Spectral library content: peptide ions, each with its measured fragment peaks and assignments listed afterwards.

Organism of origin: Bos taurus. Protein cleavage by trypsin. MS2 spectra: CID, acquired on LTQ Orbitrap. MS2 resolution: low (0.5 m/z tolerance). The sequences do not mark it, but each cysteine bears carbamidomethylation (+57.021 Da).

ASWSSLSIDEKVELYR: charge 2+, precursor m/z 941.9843
m/z:338.24; i:65; assignment:y2
m/z:365.98; i:46
m/z:377.04; i:51
m/z:451.39; i:211; assignment:y3
m/z:482.21; i:78
m/z:525.19; i:82
m/z:578.53; i:54
m/z:579.93; i:49
m/z:580.56; i:178; assignment:y4
m/z:581.38; i:87; assignment:y4 iso1
m/z:596.30; i:107
m/z:614.03; i:56
m/z:627.05; i:82
m/z:679.65; i:134; assignment:y5
m/z:680.49; i:45; assignment:y5 iso1
m/z:683.13; i:75; assignment:y11(2+)
m/z:691.70; i:41
m/z:726.79; i:95; assignment:y12(2+)
m/z:747.93; i:43
m/z:761.40; i:56
m/z:770.04; i:132; assignment:y13(2+)
m/z:771.27; i:51
m/z:793.24; i:42
m/z:796.06; i:63
m/z:797.44; i:46
m/z:807.44; i:556; assignment:y6
m/z:808.60; i:133; assignment:y6 iso1
m/z:814.79; i:41
m/z:860.63; i:47
m/z:863.34; i:177; assignment:y14(2+)
m/z:865.79; i:51
m/z:869.81; i:50
m/z:874.38; i:42
m/z:892.13; i:55
m/z:898.97; i:83
m/z:900.78; i:56
m/z:902.93; i:97
m/z:906.59; i:42; assignment:y15(2+)
m/z:1034.65; i:53; assignment:y8-NH3
m/z:1051.61; i:780; assignment:y8
m/z:1052.74; i:330; assignment:y8 iso1
m/z:1057.15; i:40
m/z:1070.20; i:60
m/z:1076.58; i:47; assignment:b10
m/z:1164.75; i:436; assignment:y9
m/z:1165.73; i:127; assignment:y9 iso1
m/z:1216.84; i:102
m/z:1233.59; i:78
m/z:1234.91; i:72
m/z:1251.86; i:999; assignment:y10
m/z:1252.93; i:416; assignment:y10 iso1
m/z:1303.73; i:86; assignment:b12
m/z:1305.06; i:57
m/z:1349.73; i:61
m/z:1364.77; i:126; assignment:y11
m/z:1366.25; i:42
m/z:1432.86; i:88; assignment:b13
m/z:1433.71; i:60; assignment:b13 iso1
m/z:1451.89; i:150; assignment:y12
m/z:1452.90; i:90; assignment:y12 iso1
m/z:1503.18; i:55
m/z:1538.97; i:79; assignment:y13
m/z:1540.00; i:67; assignment:y13 iso1
m/z:1546.12; i:58
Probability correct: 99%

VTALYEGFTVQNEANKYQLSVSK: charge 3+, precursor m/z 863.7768
m/z:314.15; i:39
m/z:361.23; i:253
m/z:362.43; i:159
m/z:385.27; i:74; assignment:b4
m/z:485.50; i:75
m/z:499.59; i:38
m/z:503.18; i:46
m/z:553.64; i:66
m/z:554.31; i:64
m/z:555.34; i:45
m/z:572.59; i:49
m/z:579.44; i:37
m/z:611.37; i:42
m/z:634.09; i:75; assignment:y11(2+)
m/z:659.72; i:55
m/z:661.59; i:49
m/z:677.37; i:44; assignment:b6
m/z:691.10; i:109; assignment:y12(2+)
m/z:732.66; i:40
m/z:733.92; i:39
m/z:735.92; i:93; assignment:y19(3+)
m/z:755.19; i:142; assignment:y13(2+)
m/z:762.76; i:51
m/z:785.43; i:45
m/z:798.46; i:44
m/z:801.64; i:102
m/z:802.69; i:98
m/z:803.54; i:124
m/z:804.48; i:197; assignment:y14(2+)
m/z:819.46; i:111; assignment:b15(2+)
m/z:821.39; i:53
m/z:822.54; i:47
m/z:827.67; i:75
m/z:828.79; i:170
m/z:901.44; i:38
m/z:928.72; i:207; assignment:y16(2+)
m/z:949.55; i:60
m/z:957.00; i:501; assignment:y17(2+)
m/z:957.73; i:315
m/z:1012.69; i:75
m/z:1013.30; i:38
m/z:1021.83; i:906; assignment:y18(2+)
m/z:1023.73; i:40
m/z:1029.48; i:37
m/z:1085.86; i:69
m/z:1089.04; i:36
m/z:1094.37; i:50
m/z:1100.70; i:49
m/z:1103.17; i:999; assignment:y19(2+)
m/z:1103.84; i:570
m/z:1131.36; i:39
m/z:1160.00; i:251; assignment:y20(2+)
m/z:1170.37; i:51
m/z:1179.25; i:38
m/z:1186.77; i:98
m/z:1195.48; i:968; assignment:y21(2+)
m/z:1196.36; i:39
m/z:1233.16; i:37
m/z:1245.65; i:82; assignment:y22(2+)
m/z:1246.54; i:46
m/z:1250.69; i:77
m/z:1252.77; i:42
m/z:1411.89; i:75
m/z:1607.59; i:38
Probability correct: 99%